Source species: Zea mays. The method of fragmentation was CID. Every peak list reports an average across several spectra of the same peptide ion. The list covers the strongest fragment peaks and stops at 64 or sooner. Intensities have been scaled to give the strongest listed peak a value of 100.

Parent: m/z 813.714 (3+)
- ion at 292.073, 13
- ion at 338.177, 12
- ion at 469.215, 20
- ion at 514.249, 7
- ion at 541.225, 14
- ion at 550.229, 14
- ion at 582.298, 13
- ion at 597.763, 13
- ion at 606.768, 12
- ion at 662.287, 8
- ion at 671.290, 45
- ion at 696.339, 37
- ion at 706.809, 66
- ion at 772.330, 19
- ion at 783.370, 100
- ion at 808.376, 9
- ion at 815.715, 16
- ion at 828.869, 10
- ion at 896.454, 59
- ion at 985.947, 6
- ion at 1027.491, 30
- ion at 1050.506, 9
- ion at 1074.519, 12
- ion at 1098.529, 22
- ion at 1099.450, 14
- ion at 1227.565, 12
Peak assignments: 338.177 -> y2 +YR; 469.215 -> y3 +M; 582.298 -> y4 +L; 696.339 -> y5 +N; 783.370 -> y6 +S; 896.454 -> y7 +L; 1027.491 -> y8 +M; 514.249 -> y8²⁺; 1098.529 -> y9 +A; 1227.565 -> y10 +E; 1074.519 -> y20²⁺; 292.073 -> b2 +MC(cam); 1099.450 -> b11; 550.229 -> b11²⁺; 606.768 -> b12²⁺ +I; 671.290 -> b13²⁺ +E; 706.809 -> b14²⁺ +A; 772.330 -> b15²⁺ +M; 828.869 -> b16²⁺ +L; 985.947 -> b19²⁺ +SNL; 541.225 -> b11-H2O²⁺; 597.763 -> b12-H2O²⁺; 662.287 -> b13-H2O²⁺
Suggested sequence: MC(cam)PGVHSASATIEAMLSNLMYR (0.99)
Elemental formula: C102H167N29O32S4
Theoretical neutral mass: 2438.1215 Da
Matched intensity: 94%
Bond coverage: 11 of 21
From protein: indole-2-monooxygenase (CYP71C4, Q43257)
Protein's organism: Zea mays